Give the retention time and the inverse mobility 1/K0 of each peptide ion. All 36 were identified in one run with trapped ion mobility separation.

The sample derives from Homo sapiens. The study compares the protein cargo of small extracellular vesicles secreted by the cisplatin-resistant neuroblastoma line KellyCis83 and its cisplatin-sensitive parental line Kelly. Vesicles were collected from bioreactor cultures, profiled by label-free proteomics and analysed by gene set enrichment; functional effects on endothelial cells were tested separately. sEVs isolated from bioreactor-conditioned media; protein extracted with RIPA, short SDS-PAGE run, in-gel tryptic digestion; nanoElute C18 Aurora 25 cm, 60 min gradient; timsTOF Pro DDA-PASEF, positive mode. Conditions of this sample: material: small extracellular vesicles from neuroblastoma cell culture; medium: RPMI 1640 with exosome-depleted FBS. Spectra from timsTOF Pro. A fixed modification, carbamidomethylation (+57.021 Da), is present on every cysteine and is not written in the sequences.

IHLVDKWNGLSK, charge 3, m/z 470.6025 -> 1/K0 0.779, RT 23.4 min
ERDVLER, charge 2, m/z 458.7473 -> 1/K0 0.789, RT 9.9 min
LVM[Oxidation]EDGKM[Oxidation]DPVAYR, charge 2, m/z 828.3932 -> 1/K0 1.058, RT 16.2 min
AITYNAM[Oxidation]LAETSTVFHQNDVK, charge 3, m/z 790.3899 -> 1/K0 1.015, RT 32.1 min
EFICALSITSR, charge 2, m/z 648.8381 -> 1/K0 0.945, RT 36.7 min
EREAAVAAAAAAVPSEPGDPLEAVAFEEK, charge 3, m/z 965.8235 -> 1/K0 1.026, RT 42.6 min
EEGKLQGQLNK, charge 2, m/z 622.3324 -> 1/K0 0.930, RT 14.8 min
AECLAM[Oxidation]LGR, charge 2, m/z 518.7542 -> 1/K0 0.840, RT 19.3 min
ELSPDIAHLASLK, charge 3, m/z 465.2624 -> 1/K0 0.795, RT 34.4 min
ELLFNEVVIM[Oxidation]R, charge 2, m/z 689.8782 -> 1/K0 0.956, RT 42.0 min
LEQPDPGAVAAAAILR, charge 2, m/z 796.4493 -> 1/K0 1.041, RT 41.3 min
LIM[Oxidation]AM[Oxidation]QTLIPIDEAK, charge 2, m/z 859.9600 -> 1/K0 1.075, RT 36.6 min
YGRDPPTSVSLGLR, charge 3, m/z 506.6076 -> 1/K0 0.797, RT 24.2 min
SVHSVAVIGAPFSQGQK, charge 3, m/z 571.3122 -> 1/K0 0.799, RT 26.3 min
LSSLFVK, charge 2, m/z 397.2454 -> 1/K0 0.749, RT 25.8 min
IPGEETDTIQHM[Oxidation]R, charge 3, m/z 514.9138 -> 1/K0 0.772, RT 13.3 min
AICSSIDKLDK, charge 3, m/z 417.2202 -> 1/K0 0.695, RT 17.6 min
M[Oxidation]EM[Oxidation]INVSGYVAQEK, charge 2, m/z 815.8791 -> 1/K0 1.033, RT 25.9 min
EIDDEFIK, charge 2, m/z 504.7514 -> 1/K0 0.865, RT 27.4 min
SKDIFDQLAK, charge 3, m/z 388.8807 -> 1/K0 0.711, RT 26.3 min
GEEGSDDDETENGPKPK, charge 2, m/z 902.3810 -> 1/K0 1.063, RT 9.2 min
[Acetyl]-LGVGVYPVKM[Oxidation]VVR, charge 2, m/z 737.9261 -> 1/K0 0.988, RT 30.0 min
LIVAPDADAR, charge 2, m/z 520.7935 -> 1/K0 0.848, RT 20.8 min
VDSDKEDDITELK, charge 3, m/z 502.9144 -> 1/K0 0.801, RT 18.0 min
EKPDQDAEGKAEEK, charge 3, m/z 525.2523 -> 1/K0 0.807, RT 8.9 min
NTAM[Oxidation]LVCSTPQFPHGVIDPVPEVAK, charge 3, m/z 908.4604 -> 1/K0 1.029, RT 40.4 min
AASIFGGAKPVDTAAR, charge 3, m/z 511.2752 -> 1/K0 0.796, RT 21.7 min
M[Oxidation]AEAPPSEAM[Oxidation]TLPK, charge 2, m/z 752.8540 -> 1/K0 1.002, RT 18.2 min
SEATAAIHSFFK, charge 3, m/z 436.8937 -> 1/K0 0.780, RT 30.5 min
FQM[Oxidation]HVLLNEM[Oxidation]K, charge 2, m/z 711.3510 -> 1/K0 1.014, RT 17.0 min
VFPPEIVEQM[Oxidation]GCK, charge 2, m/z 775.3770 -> 1/K0 1.015, RT 30.6 min
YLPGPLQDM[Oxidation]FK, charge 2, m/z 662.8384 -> 1/K0 0.941, RT 34.4 min
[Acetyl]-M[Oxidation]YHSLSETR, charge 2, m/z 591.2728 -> 1/K0 0.905, RT 14.8 min
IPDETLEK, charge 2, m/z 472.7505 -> 1/K0 0.793, RT 15.7 min
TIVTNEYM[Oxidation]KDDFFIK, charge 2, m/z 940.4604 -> 1/K0 1.198, RT 33.2 min
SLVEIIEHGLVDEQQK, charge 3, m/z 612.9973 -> 1/K0 0.859, RT 45.4 min